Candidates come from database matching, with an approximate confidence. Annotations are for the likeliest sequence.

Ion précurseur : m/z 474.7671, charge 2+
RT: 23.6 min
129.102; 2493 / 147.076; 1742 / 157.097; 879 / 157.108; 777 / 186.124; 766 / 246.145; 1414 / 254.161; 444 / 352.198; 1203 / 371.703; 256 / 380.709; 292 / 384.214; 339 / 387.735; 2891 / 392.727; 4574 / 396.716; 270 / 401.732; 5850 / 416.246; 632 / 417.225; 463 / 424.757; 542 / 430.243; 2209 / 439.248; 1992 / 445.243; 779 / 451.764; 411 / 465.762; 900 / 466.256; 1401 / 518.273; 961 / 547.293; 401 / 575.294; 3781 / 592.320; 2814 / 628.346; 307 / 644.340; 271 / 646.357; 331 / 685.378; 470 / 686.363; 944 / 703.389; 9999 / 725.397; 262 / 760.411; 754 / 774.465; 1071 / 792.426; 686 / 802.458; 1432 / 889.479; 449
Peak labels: int(VG-CO) (129.102) | y(2) (147.076) | int(VG) (157.097) | int(GK) (186.124) | y(3) (246.145) | b(2) (254.161) | b(6)²⁺ (352.198) | b(7)-H2O²⁺ (392.727) | y(8)²⁺ (396.716) | b(7)²⁺ (401.732) | b(3) (417.225) | b(8)²⁺ (430.243) | parent-H2O²⁺ (465.762) | parent-NH3²⁺ (466.256) | b(4) (518.273) | b(5) (575.294) | int(PYTGKV) (646.357) | b(6)-H2O (685.378) | b(6)-NH3 (686.363) | b(6) (703.389) | a(7) (774.465) | y(8) (792.426) | b(7) (802.458)
Sequence: RPYTGKVGA, 0.99
Modified residues: none
Chemical formula: C42H69N13O12
Theoretical neutral mass: 947.5189 Da
Cleavages seen: 8 of 8
Protein match: Alanine--tRNA ligase, cytoplasmic (AARS1, P49588)
Species: Homo sapiens
Neutral mass: 947.520 Da

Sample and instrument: The sample is from Homo sapiens. Recorded for this sample: extract: HLA-I bound peptides (immunoprecipitation). Proteolytic digestion was not part of the sample preparation. Acquisition: HCD on Orbitrap Fusion Lumos.